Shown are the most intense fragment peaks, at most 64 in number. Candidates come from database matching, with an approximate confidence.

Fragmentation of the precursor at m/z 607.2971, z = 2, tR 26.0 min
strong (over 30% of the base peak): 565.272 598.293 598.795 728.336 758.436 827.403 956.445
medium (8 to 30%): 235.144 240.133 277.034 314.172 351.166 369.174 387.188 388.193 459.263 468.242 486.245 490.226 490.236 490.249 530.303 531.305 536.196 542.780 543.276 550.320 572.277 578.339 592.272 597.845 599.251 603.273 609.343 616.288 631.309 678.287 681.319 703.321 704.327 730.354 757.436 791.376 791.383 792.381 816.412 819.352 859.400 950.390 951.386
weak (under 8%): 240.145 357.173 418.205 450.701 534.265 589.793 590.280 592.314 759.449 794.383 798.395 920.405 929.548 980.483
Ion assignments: 418.205 is y(3) | 565.272 is y(4) | 728.336 is y(5) | 827.403 is y(6) | 956.445 is y(7) | 542.780 is y(8)^2+ | 387.188 is b(3) | 534.265 is y(8)-NH3^2+ | 240.133 is b(2)-H2O | 369.174 is b(3)-H2O | 468.242 is b(4)-H2O | 631.309 is b(5)-H2O | 598.293 is p-H2O^2+
Peptide call: EKEVYFNER
Confidence: 99%
Molecular formula: C54H80N14O18
Monoisotopic mass: 1212.5775 Da
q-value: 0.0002
Observed mass: 1212.580 Da

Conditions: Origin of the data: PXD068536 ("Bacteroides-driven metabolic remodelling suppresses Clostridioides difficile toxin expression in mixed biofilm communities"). Sample species: Phocaeicola dorei CL02T00C15. Sample details: strain: CL02T00C15; medium: SAB+ broth. Digestion protease: trypsin. Instrument of acquisition: timsTOF Pro.